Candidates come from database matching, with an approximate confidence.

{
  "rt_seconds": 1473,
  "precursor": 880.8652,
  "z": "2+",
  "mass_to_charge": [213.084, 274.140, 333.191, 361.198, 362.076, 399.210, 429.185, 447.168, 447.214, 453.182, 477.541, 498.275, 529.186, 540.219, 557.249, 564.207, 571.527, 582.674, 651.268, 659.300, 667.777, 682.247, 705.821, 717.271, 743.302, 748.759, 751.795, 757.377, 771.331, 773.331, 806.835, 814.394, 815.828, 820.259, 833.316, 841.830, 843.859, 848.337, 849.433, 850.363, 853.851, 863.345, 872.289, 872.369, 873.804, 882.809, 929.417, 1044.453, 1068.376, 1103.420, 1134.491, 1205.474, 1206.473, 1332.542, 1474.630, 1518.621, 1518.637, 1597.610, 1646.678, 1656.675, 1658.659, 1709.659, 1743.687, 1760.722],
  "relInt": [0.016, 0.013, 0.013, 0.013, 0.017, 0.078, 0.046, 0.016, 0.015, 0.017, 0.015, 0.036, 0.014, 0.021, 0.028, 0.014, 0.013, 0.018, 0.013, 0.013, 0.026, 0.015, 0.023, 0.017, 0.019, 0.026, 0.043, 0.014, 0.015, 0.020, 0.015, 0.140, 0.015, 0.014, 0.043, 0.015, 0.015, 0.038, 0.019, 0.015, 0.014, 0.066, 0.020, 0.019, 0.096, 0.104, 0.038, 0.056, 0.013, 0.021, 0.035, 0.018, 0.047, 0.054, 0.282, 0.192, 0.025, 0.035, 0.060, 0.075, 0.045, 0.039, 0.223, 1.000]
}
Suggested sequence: NQWQC[+57.0215]DDGVC[+57.0215]VSHR [99%]
Formula: C70H105N25O25S2; Measured neutral mass: 1759.716 Da
Fragment ions: y3 (399.21) | y4 (498.28) | y6 (757.38) | y7 (814.39) | y8 (929.42) | y9 (1044.45) | y11 (1332.54) | y12 (1518.62) | y13 (1646.68) | b3 (429.19) | b4 (557.25) | b5 (717.27) | b9 (1103.42) | b4-NH3 (540.22) | precursor (1760.72)

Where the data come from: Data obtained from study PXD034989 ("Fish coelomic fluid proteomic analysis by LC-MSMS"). The proteins were cleaved with trypsin. Data acquired on timsTOF Pro.